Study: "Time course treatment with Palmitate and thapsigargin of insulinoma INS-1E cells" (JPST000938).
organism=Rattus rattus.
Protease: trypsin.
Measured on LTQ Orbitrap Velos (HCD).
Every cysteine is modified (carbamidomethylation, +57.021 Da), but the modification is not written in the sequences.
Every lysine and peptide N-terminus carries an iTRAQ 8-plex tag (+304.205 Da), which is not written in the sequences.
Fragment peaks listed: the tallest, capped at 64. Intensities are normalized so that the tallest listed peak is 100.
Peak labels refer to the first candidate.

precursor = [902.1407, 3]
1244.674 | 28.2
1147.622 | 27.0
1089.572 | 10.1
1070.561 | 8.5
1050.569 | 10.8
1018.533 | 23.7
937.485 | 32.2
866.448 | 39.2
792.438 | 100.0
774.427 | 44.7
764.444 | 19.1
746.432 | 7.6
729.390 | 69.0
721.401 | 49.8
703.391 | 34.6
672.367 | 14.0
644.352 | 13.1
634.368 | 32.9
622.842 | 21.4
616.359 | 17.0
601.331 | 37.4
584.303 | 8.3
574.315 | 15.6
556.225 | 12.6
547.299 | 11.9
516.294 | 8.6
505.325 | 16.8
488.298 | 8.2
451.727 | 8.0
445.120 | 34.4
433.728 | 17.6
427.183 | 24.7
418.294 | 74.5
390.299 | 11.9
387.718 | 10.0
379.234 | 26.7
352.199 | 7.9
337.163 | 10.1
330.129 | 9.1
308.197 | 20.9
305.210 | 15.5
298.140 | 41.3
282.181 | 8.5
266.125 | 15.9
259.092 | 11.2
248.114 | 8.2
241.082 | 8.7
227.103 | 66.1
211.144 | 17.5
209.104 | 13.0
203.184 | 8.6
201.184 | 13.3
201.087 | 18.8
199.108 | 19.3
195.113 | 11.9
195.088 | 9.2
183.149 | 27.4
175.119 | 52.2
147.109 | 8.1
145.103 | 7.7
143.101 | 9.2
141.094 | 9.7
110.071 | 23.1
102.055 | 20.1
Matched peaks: {"175.119": "y1", "601.331": "y5", "672.367": "y6", "729.390": "y7", "866.448": "y8", "433.728": "y8(2+)", "937.485": "y9", "1050.569": "y10", "1147.622": "y11", "574.315": "y11(2+)", "1244.674": "y12", "622.842": "y12(2+)", "418.294": "b1", "505.325": "b2", "634.368": "b3", "721.401": "b4", "792.438": "b5", "1018.533": "b7", "1089.572": "b8", "584.303": "y5-NH3", "616.359": "b3-H2O", "703.391": "b4-H2O", "774.427": "b5-H2O", "390.299": "a1", "764.444": "a5", "183.149": "int. LP-CO", "195.088": "int. HG", "195.113": "int. PP", "199.108": "int. PE-CO", "201.087": "int. EA", "209.104": "int. AH", "211.144": "int. LP", "227.103": "int. PE", "241.082": "int. EE-H2O", "259.092": "int. EE", "266.125": "int. AHG", "282.181": "int. PIA", "298.140": "int. APE", "308.197": "int. LPP", "330.129": "int. EAE", "337.163": "int. AHGA", "379.234": "int. PPIA", "427.183": "int. PEAE", "516.294": "int. PPIAH", "547.299": "int. PIAHGA", "556.225": "int. PEAEE", "102.055": "imm. E", "110.071": "imm. H", "305.210": "intact tag"}
Best hit: ISESAPEAEELPPIAHGAPITDR
How sure: 0.99
Modified residues: only the fixed ones
Chemical formula: C111[13C]7H190N31[15N]O40
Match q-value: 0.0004
Stretches of unproven order: P6-E7, E9-L11, P19-D22